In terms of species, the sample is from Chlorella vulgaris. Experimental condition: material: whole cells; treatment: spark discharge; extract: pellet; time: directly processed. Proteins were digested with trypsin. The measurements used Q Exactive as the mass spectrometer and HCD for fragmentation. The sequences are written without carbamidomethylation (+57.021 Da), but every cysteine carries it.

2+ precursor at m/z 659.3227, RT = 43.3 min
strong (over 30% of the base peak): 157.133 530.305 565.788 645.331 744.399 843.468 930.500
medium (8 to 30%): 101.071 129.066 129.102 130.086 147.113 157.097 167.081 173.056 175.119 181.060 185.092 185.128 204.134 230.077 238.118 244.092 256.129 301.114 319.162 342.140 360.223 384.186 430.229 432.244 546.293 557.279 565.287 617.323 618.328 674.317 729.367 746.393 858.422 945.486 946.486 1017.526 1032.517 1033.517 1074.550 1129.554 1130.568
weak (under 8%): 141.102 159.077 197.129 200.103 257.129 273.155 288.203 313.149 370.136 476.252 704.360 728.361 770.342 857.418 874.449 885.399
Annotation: 175.119 is y1 +R, 288.203 is y2 +L, 530.305 is y4 +NQ, 645.331 is y5 +D, 744.399 is y6 +V, 843.468 is y7 +V, 930.500 is y8 +S, 1017.526 is y9 +S, 1074.550 is y10 +G, 129.066 is b2 +AG, 244.092 is b3 +D, 301.114 is b4 +G, 370.136 is b5-18, 101.071 is a2, 230.077 is internal GDG
Rank 1: AGDGSSVVDNQLR, probability 0.99
Elemental formula: C52H88N18O22; Neutral mass: 1316.631 Da; Order taken from the database: A1-G2, N10-Q11